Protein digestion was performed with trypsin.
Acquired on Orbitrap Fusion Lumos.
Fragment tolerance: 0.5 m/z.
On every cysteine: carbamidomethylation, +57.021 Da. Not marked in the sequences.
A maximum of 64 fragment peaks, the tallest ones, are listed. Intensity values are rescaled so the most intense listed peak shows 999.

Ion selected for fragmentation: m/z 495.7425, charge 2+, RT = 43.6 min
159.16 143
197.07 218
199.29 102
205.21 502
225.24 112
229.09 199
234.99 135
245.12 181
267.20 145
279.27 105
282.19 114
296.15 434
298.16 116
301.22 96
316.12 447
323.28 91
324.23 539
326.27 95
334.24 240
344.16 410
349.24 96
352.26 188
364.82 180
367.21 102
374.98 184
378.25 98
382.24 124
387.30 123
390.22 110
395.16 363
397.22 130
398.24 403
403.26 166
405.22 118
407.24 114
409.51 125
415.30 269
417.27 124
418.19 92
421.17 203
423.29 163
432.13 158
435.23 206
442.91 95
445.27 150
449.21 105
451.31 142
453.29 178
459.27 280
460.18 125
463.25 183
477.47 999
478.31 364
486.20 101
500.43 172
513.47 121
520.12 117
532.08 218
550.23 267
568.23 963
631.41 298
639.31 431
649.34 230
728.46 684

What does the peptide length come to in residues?
It contains 9 residues.

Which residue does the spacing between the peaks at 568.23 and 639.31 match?
The match is alanine (A): gap 71.08, residue mass 71.04.

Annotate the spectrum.
b5 568.23
b3 324.23
y2 205.21
a3 296.15
b6 639.31
y3-H2O 334.24
y6-H2O 649.34
a2 197.07
b4-H2O 435.23
y3 352.26
b4 453.29
y4 423.29
y4-H2O 405.22
b2 225.24

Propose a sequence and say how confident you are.
[Gln->pyro-Glu]-QLVEDAFSV
Assignment confidence: 99%